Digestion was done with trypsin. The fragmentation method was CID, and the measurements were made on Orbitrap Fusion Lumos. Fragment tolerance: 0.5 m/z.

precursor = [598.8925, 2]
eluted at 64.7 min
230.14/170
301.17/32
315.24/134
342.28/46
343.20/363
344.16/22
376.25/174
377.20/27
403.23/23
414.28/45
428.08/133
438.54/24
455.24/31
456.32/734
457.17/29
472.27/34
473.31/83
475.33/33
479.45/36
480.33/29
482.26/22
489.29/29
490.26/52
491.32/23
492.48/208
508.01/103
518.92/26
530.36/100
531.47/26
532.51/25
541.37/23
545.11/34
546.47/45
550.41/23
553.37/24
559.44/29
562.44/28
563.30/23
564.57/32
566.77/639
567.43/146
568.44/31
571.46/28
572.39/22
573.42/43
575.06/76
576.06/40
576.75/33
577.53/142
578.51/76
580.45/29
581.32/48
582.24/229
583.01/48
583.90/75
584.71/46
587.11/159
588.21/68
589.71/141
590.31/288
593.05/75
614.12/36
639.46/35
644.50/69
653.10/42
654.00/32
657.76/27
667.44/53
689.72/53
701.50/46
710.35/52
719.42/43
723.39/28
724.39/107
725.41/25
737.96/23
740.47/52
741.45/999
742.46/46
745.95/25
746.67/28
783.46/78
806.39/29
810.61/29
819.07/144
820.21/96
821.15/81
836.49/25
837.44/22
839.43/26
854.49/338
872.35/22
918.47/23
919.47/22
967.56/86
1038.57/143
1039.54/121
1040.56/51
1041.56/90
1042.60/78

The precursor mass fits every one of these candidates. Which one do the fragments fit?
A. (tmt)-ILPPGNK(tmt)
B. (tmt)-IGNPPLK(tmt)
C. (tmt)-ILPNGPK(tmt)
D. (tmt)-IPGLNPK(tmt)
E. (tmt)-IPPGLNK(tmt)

Answer: C, (tmt)-ILPNGPK(tmt).

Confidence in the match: 0.98
Explained peaks: a1+ at 315.24, b1+ at 343.20, y1+ at 376.25, y1+ 13C at 377.20, y2-H2O+ at 455.24, b2+ at 456.32, b2+ 13C at 457.17, y2+ at 473.31, y3+ at 530.36, y3+ 13C at 531.47, b3+ at 553.37, parent-H2O++ at 589.71, b4+ at 667.44, b5+ at 724.39, b5+ 13C at 725.41, y5+ at 741.45, y5+ 13C at 742.46, y6+ at 854.49